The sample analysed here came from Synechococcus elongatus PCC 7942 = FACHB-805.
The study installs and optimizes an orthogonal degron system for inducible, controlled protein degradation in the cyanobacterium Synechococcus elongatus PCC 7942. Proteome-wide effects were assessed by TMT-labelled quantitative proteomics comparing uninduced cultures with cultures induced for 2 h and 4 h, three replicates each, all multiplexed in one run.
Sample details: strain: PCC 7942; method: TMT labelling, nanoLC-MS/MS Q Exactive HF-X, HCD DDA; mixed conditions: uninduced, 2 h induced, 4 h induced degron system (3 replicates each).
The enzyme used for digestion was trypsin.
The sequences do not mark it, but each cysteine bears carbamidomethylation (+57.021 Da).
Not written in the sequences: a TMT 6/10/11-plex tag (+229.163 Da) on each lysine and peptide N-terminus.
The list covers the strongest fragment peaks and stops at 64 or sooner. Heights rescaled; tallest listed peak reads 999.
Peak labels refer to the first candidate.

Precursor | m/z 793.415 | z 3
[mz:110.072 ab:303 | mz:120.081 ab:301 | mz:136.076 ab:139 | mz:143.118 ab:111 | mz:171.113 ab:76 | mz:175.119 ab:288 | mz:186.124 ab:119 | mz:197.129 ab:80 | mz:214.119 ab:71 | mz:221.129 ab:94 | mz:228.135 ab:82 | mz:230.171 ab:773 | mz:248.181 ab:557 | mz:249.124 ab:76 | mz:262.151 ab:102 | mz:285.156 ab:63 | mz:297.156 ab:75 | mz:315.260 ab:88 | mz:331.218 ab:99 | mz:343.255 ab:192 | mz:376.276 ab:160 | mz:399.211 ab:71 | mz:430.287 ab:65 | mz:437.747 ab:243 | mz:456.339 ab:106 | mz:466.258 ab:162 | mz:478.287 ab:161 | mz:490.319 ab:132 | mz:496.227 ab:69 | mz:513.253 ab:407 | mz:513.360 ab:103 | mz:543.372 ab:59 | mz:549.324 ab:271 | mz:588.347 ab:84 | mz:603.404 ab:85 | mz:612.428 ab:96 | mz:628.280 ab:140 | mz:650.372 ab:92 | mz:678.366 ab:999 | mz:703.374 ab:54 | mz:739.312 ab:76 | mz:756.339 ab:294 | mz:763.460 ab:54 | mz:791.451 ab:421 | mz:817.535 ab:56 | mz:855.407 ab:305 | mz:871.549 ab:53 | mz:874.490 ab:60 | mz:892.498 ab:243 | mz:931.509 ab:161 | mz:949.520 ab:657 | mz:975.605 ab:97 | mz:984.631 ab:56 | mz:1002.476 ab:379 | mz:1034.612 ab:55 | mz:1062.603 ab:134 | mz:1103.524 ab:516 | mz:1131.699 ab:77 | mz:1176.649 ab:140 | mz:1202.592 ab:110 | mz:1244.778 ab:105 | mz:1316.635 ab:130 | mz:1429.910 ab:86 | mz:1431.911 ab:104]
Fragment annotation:
m/z 175.12: y1 +R
m/z 262.15: y2 +S
m/z 399.21: y3 +H
m/z 513.25: y4 +N
m/z 628.28: y5 +D
m/z 756.34: y6 +Q
m/z 855.41: y7 +V
m/z 1002.48: y8 +F
m/z 1103.52: y9 +T
m/z 1202.59: y10 +V
m/z 1316.64: y11 +N
m/z 331.22: b1 +T
m/z 478.29: b2 +F
m/z 549.32: b3 +A
m/z 678.37: b4 +E
m/z 791.45: b5 +L
m/z 892.50: b6 +T
m/z 949.52: b7 +G
m/z 1062.60: b8 +L
m/z 1176.65: b9 +N
m/z 496.23: y4-NH3
m/z 739.31: y6-NH3
m/z 874.49: b6-H2O
m/z 931.51: b7-H2O
m/z 650.37: a4
m/z 763.46: a5
m/z 1034.61: a8
m/z 143.12: internal-GL-CO
m/z 171.11: internal-GL
m/z 186.12: internal-NV-CO
m/z 214.12: internal-NV
m/z 221.13: internal-TF-CO
m/z 228.14: internal-LN
m/z 249.12: internal-TF
m/z 285.16: internal-GLN
m/z 110.07: H immonium
m/z 120.08: F immonium
m/z 230.17: tag ion
Putative IDs:
1) TFAELTGLNVTFVQDNHSR | 99%
Share of listed intensity explained: 73%
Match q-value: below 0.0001
Protein match: dTDP-4-dehydrorhamnose 3,5-epimerase (Synpcc7942_2098, Q31LE1)